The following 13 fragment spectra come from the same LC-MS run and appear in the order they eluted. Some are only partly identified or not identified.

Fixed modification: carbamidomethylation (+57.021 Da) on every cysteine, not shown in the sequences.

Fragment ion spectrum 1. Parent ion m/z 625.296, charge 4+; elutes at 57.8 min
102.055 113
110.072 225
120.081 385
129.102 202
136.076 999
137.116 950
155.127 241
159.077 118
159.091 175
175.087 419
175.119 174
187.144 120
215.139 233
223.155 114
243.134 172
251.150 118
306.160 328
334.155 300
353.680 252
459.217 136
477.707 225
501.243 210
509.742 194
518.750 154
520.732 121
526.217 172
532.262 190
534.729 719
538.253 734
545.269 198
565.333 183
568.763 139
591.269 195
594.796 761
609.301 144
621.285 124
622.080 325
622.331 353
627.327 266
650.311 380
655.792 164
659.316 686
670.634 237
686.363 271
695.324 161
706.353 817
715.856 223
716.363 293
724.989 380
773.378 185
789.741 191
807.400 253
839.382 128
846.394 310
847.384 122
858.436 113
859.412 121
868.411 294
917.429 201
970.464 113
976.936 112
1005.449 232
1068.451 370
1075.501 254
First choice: TGVHHYSGNN[+0.9840]IELGTACGKYYR, 65%; TGVHHYSGN[+0.9840]NIELGTACGKYYR, 35%
Assigned peaks under the best match: 102.055 [E immonium], 110.072 [H immonium], 136.076 [Y immonium], 159.077 [b2], 175.119 [y1], 215.139 [int(IE-CO)], 243.134 [int(IE)], 459.217 [y7²⁺], 501.243 [y3], 509.742 [y8²⁺], 526.217 [b10-NH3²⁺], 532.262 [b5], 534.729 [b10²⁺], 538.253 [y9²⁺], 591.269 [b11²⁺], 594.796 [y10²⁺], 650.311 [y11-H2O²⁺], 655.792 [b12²⁺], 659.316 [y11²⁺], 686.363 [y5], 695.324 [b6], 715.856 [y12²⁺], 716.363 [y12²⁺+i], 773.378 [y13²⁺], 839.382 [b8], 846.394 [y6], 917.429 [y7], 1068.451 [b10], 1075.501 [y9]

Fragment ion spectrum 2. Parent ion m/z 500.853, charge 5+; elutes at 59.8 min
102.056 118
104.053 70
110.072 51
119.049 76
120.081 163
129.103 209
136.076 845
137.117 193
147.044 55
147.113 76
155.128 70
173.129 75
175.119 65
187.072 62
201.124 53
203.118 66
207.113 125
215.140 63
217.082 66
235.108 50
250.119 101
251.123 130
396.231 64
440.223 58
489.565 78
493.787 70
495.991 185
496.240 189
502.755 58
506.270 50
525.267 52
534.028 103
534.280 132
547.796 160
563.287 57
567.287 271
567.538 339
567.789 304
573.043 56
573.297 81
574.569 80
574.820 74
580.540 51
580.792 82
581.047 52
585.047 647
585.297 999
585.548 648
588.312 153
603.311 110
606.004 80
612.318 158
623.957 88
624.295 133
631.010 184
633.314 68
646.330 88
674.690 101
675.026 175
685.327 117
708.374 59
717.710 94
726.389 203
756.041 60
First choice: YADEMKEIQERQRDKLYER, 90%
Mods: none; Bonds covered: 6 of 18
Assigned peaks: 102.056 [E immonium], 104.053 [M immonium], 136.076 [Y immonium], 175.119 [y1], 207.113 [a2], 235.108 [b2], 563.287 [y4-NH3], 588.312 [y13³⁺], 631.010 [y14³⁺], 674.690 [y15³⁺], 675.026 [y15³⁺+i], 717.710 [y16³⁺], 756.041 [y17³⁺]

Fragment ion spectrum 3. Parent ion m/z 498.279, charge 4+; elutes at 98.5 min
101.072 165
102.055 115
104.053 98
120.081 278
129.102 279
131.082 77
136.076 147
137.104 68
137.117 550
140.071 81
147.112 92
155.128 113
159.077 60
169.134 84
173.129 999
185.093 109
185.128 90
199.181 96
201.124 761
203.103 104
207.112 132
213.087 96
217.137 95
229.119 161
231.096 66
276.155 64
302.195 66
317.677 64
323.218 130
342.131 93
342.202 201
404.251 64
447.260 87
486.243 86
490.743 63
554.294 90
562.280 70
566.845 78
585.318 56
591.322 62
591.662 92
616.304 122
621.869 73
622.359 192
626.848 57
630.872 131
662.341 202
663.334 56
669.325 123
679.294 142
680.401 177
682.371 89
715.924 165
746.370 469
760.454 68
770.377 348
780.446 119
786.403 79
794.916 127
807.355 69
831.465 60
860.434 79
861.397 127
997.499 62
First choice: TVETEAVQMLKDIKKEK, 99%
Mods: none; Bonds covered: 11 of 16
Assigned peaks: 101.072 [Q immonium], 102.055 [E immonium], 104.053 [M immonium], 129.102 [y1-H2O], 147.112 [y1], 173.129 [a2], 201.124 [b2], 276.155 [y2], 323.218 [y5²⁺], 404.251 [y3], 566.845 [y9²⁺], 621.869 [y10-H2O²⁺], 622.359 [y10-NH3²⁺], 630.872 [y10²⁺], 680.401 [y11²⁺], 715.924 [y12²⁺], 760.454 [y6], 780.446 [y13²⁺]

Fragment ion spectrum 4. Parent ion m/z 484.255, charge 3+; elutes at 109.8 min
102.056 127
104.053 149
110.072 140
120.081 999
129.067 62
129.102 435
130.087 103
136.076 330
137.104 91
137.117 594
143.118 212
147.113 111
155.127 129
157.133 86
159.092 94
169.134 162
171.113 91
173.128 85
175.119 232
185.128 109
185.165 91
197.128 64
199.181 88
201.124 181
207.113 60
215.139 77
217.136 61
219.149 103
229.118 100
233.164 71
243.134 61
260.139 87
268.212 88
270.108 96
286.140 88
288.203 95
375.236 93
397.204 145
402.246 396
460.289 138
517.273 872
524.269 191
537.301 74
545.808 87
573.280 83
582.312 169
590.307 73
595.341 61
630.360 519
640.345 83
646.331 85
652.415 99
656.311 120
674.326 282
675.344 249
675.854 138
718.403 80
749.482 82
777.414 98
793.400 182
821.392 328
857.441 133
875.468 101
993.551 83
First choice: TWRETFLDNLR, 99%
Mods: none; Bonds covered: 8 of 10
Assigned peaks: 102.056 [E immonium], 120.081 [F immonium], 159.092 [W immonium], 175.119 [y1], 201.124 [int(LD-CO)], 229.118 [int(LD)], 260.139 [a2], 288.203 [y2], 402.246 [y3], 517.273 [y4], 573.280 [b4], 582.312 [y9²⁺], 630.360 [y5], 646.331 [a5], 656.311 [b5-H2O], 674.326 [b5], 793.400 [a6], 821.392 [b6]

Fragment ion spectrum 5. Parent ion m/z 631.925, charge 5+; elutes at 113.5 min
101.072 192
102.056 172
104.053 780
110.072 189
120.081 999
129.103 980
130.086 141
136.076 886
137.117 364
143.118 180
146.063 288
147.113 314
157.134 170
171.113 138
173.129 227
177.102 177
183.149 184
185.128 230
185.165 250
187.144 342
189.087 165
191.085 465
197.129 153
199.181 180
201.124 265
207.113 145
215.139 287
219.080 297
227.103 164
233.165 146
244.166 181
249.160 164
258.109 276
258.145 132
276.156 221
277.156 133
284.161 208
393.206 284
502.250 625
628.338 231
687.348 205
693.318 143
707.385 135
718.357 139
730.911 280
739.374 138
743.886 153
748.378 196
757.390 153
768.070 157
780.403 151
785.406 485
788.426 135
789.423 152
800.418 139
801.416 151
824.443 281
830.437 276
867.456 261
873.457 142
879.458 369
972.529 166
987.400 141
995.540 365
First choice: MSSTIFSTGGKDPLSAN[+0.9840]HSLKPLPSVPEEK, 90%
Mods: deamidation on N17; Bonds covered: 13 of 29
Assigned peaks: 102.056 [E immonium], 104.053 [M immonium], 110.072 [H immonium], 120.081 [F immonium], 129.103 [y1-H2O], 130.086 [y1-NH3], 147.113 [y1], 173.129 [int(LS-CO)], 187.144 [int(TI-CO)], 189.087 [int(ST)], 191.085 [a2], 197.129 [int(VP)], 201.124 [int(LS)], 215.139 [int(TI)], 219.080 [b2], 227.103 [int(PE)], 258.145 [y2-H2O], 276.156 [y2], 284.161 [int(PSV)], 393.206 [y7²⁺], 502.250 [y4], 730.911 [y13²⁺], 785.406 [y7], 788.426 [y14²⁺], 801.416 [y23³⁺], 830.437 [y24³⁺], 867.456 [y16²⁺], 879.458 [y25³⁺], 972.529 [y18²⁺], 995.540 [y9]

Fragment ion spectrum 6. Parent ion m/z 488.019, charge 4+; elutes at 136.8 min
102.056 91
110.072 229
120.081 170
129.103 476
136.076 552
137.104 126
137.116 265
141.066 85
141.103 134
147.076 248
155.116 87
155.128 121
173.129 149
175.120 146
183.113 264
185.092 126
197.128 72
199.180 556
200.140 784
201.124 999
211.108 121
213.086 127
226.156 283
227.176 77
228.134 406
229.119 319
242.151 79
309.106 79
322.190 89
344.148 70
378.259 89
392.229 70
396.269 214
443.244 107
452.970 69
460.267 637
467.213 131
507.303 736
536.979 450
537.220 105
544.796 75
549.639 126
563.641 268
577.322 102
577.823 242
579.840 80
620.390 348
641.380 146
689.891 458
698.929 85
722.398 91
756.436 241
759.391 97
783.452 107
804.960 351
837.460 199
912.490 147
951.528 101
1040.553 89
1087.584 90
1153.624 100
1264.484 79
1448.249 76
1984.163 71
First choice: NLDIDPKLQEYLGKFR, 99%
Mods: none; Bonds covered: 11 of 15
Assigned peaks: 102.056 [E immonium], 120.081 [F immonium], 136.076 [Y immonium], 175.120 [y1], 200.140 [a2], 211.108 [b2-NH3], 228.134 [b2], 322.190 [y2], 344.148 [int(DID)], 392.229 [y6²⁺], 460.267 [y11³⁺], 507.303 [y4], 577.322 [y9²⁺], 620.390 [y5], 641.380 [y10²⁺], 689.891 [y11²⁺], 783.452 [y6], 912.490 [y7], 1040.553 [y8], 1153.624 [y9]

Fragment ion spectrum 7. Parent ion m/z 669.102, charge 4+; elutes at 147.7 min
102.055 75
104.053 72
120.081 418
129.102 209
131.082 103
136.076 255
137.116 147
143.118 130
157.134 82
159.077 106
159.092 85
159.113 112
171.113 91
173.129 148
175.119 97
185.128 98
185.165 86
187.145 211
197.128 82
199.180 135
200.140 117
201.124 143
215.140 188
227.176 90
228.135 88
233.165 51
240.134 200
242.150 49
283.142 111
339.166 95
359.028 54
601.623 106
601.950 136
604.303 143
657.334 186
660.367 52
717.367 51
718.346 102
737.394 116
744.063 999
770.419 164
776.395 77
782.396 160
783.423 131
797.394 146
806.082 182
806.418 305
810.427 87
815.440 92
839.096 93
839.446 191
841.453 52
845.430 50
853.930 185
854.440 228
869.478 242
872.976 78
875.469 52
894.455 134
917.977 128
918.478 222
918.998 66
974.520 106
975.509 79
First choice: ASVADPGQLKILTGDWFQEARSQR, 90%
Mods: none; Bonds covered: 10 of 23
Assigned peaks: 102.055 [E immonium], 120.081 [F immonium], 131.082 [a2], 159.077 [b2], 159.092 [W immonium], 175.119 [y1], 240.134 [b3-H2O], 283.142 [int(PGQ)], 604.303 [y9²⁺], 744.063 [y19³⁺], 782.396 [y20³⁺], 797.394 [y13²⁺], 806.082 [y21³⁺], 806.418 [y21³⁺+i], 839.096 [y22³⁺], 845.430 [y14-NH3²⁺], 853.930 [y14²⁺], 854.440 [y14²⁺+i], 917.977 [y15²⁺], 918.478 [y15²⁺+i], 974.520 [y16²⁺]

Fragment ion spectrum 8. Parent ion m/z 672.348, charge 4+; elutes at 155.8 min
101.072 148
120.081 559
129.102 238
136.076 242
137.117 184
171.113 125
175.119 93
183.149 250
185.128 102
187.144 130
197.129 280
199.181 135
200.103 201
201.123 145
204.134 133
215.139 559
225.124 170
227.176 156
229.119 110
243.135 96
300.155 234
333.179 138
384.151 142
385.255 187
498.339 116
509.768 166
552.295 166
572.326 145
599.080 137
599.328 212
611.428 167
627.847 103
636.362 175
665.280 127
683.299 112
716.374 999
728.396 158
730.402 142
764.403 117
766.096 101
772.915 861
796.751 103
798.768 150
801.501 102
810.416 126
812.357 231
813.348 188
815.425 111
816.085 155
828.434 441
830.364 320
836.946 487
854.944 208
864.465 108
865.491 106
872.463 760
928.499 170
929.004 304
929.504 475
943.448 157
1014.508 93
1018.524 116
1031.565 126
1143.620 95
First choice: EIGPNDGFLAQLCQLNDRLAKEGK, 99%
Mods: only the fixed ones; Bonds covered: 13 of 23
Assigned peaks: 101.072 [Q immonium], 120.081 [F immonium], 129.102 [y1-H2O], 171.113 [int(IG)], 185.128 [int(LA)], 200.103 [int(AQ)], 204.134 [y2], 215.139 [a2], 225.124 [b2-H2O], 243.135 [b2], 300.155 [b3], 333.179 [y3], 384.151 [int(GPND)], 572.326 [y10²⁺], 627.847 [y11-NH3²⁺], 636.362 [y11²⁺], 665.280 [b7-H2O], 683.299 [b7], 716.374 [y12²⁺], 764.403 [y13-NH3²⁺], 772.915 [y13²⁺], 801.501 [y7], 812.357 [b8-H2O], 813.348 [b8-NH3], 815.425 [y22³⁺], 828.434 [y14-NH3²⁺], 830.364 [b8], 836.946 [y14²⁺], 872.463 [y15²⁺], 929.004 [y16²⁺], 929.504 [y16²⁺+i], 943.448 [b9], 1014.508 [b10]

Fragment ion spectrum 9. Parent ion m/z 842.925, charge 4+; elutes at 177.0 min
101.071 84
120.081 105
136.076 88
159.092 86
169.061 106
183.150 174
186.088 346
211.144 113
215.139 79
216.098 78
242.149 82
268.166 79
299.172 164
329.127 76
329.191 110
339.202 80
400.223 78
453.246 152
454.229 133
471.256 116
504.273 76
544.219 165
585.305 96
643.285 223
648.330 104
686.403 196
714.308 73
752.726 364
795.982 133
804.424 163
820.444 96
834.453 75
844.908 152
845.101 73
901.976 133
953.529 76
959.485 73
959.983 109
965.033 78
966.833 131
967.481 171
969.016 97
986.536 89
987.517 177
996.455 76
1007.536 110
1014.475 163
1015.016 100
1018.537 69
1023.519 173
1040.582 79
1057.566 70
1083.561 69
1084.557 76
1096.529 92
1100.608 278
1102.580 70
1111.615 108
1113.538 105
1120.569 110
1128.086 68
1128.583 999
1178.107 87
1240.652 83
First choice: GQLTAPACSQVPLQDYQSALEASM[+15.9949]KPFISSK, 90%
Mods: oxidation on M24; Bonds covered: 11 of 30
Assigned peaks: 101.071 [Q immonium], 120.081 [F immonium], 136.076 [Y immonium], 169.061 [b2-NH3], 183.150 [int(PL-CO)], 186.088 [b2], 211.144 [int(PL)], 215.139 [int(LT)], 216.098 [int(SQ)], 299.172 [b3], 339.202 [int(PLQ)], 400.223 [b4], 453.246 [b5-H2O], 454.229 [b5-NH3], 471.256 [b5], 544.219 [int(PACSQ)], 752.726 [y20³⁺], 820.444 [y15²⁺], 901.976 [y16²⁺], 953.529 [y8], 959.485 [y17²⁺], 959.983 [y17²⁺+i], 996.455 [b10-H2O], 1014.475 [b10], 1023.519 [y9-NH3], 1096.529 [b11-NH3], 1113.538 [b11], 1128.583 [y20²⁺], 1178.107 [y21²⁺], 1240.652 [y11]

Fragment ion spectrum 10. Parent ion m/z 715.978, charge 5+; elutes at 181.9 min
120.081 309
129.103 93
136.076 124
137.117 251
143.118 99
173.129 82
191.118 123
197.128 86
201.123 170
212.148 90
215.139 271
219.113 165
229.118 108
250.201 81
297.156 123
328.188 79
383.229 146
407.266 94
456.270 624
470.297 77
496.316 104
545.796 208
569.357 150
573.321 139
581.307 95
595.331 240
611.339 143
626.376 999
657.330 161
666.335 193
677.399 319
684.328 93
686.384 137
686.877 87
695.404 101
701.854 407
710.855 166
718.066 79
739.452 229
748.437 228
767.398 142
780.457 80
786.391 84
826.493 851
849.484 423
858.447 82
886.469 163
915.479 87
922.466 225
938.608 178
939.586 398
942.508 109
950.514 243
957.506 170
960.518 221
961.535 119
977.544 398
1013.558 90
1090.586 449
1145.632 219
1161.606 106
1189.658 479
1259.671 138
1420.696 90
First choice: FAAEEFKVPAATSAIITNDGIGINPAQTAGNVFLK, 90%
Mods: none; Bonds covered: 13 of 34
Assigned peaks: 120.081 [F immonium], 129.103 [y1-H2O], 191.118 [a2], 219.113 [b2], 297.156 [int(PAQ)], 407.266 [y3], 573.321 [y11²⁺], 581.307 [b11²⁺], 666.335 [b13-H2O²⁺], 677.399 [y6], 686.877 [y13²⁺], 701.854 [b14-H2O²⁺], 710.855 [b14²⁺], 748.437 [y7], 767.398 [b15²⁺], 849.484 [y8], 922.466 [b8], 960.518 [y9-NH3], 977.544 [y9], 1145.632 [y11], 1161.606 [b11], 1259.671 [y12], 1420.696 [b14]

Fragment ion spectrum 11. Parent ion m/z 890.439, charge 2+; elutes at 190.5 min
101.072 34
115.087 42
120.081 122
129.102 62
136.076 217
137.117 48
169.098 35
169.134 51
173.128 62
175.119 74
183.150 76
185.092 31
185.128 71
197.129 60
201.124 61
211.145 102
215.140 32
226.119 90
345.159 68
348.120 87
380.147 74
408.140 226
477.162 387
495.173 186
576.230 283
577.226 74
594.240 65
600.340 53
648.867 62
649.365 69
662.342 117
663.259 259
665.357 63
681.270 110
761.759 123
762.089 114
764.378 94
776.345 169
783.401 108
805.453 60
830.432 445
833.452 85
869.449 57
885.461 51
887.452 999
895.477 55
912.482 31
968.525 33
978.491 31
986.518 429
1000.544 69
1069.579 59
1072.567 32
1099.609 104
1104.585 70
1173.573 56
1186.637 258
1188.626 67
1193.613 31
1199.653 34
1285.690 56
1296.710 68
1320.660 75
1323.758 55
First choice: [+43.0058]-SNYSVSLVGPAPWGFR, 90%
Mods: carbamylation on the N-terminus; Bonds covered: 7 of 15
Assigned peaks: 120.081 [F immonium], 136.076 [Y immonium], 169.098 [int(PA)], 173.128 [int(SL-CO)], 175.119 [y1], 201.124 [int(SL)], 226.119 [int(GPA)], 577.226 [b5-NH3], 662.342 [y5], 830.432 [y7], 887.452 [y8], 986.518 [y9], 1099.609 [y10], 1186.637 [y11]

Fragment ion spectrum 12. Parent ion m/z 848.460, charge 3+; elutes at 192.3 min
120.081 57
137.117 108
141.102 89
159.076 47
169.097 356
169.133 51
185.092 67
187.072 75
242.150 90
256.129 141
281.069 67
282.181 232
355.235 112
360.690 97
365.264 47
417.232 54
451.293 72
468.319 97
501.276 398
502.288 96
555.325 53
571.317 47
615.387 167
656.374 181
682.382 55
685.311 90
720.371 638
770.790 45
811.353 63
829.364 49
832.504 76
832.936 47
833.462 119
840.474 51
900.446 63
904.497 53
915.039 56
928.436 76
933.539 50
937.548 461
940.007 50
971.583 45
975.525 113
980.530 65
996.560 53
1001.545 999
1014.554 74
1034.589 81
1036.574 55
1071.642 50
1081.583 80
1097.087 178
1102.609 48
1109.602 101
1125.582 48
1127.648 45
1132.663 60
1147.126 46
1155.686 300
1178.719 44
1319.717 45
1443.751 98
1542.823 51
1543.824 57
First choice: QLLLFPNSTIGDSGVPALPSLTM[+15.9949]R, 90%
Mods: oxidation on M23; Bonds covered: 11 of 23
Assigned peaks: 120.081 [F immonium], 141.102 [int(PA-CO)], 169.097 [int(PA)], 185.092 [int(PS)], 242.150 [b2], 282.181 [int(PAL)], 355.235 [b3], 360.690 [y6²⁺], 417.232 [y7²⁺], 451.293 [b4-NH3], 468.319 [b4], 501.276 [y9²⁺], 615.387 [b5], 656.374 [y6-CH4SO], 720.371 [y6], 833.462 [y7], 904.497 [y8], 937.548 [y9-CH4SO], 996.560 [b9-H2O], 1001.545 [y9], 1014.554 [b9], 1127.648 [b10], 1443.751 [b14], 1542.823 [b15], 1543.824 [b15+i]

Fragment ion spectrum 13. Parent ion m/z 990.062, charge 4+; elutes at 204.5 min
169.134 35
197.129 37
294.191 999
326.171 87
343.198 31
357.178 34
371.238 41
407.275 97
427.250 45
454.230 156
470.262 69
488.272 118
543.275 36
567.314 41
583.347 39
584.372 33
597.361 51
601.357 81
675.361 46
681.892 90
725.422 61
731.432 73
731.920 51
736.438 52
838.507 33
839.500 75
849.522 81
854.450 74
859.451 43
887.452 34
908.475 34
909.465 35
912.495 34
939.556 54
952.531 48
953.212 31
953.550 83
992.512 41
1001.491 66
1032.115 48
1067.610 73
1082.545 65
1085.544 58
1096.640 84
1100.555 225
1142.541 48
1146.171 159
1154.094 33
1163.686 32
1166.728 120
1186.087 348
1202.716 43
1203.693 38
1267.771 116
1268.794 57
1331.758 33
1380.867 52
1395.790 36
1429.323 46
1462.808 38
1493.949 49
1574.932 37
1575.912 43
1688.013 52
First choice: VTGISGATAENVPVEQIVENNDIIILTPQILVNNLKK, 90%
Mods: none; Bonds covered: 11 of 36
Assigned peaks: 326.171 [int(PVE)], 357.178 [int(VEQ)], 454.230 [int(PVEQ)], 470.262 [int(VEQI)], 567.314 [int(PVEQI)], 731.432 [y19³⁺], 859.451 [a10], 887.452 [b10], 953.212 [y25³⁺], 953.550 [y25³⁺+i], 1001.491 [b11], 1032.115 [y18²⁺], 1082.545 [b12-H2O], 1096.640 [y19²⁺], 1100.555 [b12], 1146.171 [y20²⁺], 1166.728 [y10], 1202.716 [y21²⁺], 1267.771 [y11], 1380.867 [y12], 1429.323 [y25²⁺], 1493.949 [y13]

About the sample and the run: Organism of origin: Homo sapiens. Sample conditions: material: prostate tissue, FFPE radical prostatectomy; extract: whole cell protein extract, FASP digest; method: super-SILAC spike-in, SAX fractionation, Q Exactive. Proteins were subjected to digestion with trypsin. Acquired with HCD fragmentation.